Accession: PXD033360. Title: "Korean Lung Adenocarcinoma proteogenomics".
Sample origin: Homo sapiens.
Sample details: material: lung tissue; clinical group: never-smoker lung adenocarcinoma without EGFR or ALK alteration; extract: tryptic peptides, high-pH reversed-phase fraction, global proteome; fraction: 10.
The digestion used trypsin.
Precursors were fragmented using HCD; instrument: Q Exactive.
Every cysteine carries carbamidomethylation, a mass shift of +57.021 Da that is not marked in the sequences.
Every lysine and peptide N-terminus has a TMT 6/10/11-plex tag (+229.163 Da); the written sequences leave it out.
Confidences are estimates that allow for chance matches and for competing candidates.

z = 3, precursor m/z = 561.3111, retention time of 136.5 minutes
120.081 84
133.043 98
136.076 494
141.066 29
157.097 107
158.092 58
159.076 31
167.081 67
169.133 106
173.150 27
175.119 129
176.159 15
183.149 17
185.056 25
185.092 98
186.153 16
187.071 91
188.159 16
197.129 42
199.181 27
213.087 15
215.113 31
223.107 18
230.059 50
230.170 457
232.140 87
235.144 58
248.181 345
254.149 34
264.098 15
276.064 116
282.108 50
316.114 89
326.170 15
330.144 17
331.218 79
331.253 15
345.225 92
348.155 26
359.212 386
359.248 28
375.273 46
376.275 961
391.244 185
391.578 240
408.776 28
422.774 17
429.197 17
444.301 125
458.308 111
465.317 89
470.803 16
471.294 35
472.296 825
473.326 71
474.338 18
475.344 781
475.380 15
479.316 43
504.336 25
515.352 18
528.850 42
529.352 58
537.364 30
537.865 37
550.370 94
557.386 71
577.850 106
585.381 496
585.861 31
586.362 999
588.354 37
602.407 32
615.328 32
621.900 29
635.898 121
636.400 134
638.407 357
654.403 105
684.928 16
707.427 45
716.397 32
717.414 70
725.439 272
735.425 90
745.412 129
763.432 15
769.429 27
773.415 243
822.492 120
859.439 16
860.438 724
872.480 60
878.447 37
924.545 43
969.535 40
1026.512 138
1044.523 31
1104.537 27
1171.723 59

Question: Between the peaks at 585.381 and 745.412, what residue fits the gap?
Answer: The interval measures 160.031 and matches cysteine (C) with carbamidomethylation, residue mass 160.031.

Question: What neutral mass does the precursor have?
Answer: That works out to 1680.911 Da: (m/z − 1.00728) × 3.

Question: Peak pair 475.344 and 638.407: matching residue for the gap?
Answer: The separation is 163.063, consistent with tyrosine (Y) at residue mass 163.063.

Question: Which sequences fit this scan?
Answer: Q[Deamidated]LICDPSYVK
Estimated confidence: 0.99

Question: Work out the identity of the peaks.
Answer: 376.275 y1, 475.344 y2, 638.407 y3, 725.439 y4, 822.492 y5, 359.212 b1, 472.296 b2, 585.381 b3, 745.412 b4, 860.438 b5, 1044.523 b7, 359.248 y1-NH3, 707.427 y4-H2O, 1026.512 b7-H2O, 331.218 a1, 444.301 a2, 557.386 a3, 717.414 a4, 157.097 int PS-CO, 167.081 int PS-H2O, 185.092 int PS, 213.087 int DP, 276.064 int CD, 330.144 int PSY-H2O, 348.155 int PSY, 133.043 imm. C(cam), 136.076 imm. Y, 230.170 cleaved tag

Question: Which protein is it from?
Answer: Rab GDP dissociation inhibitor beta (GDI2, P50395), residues 279 to 288.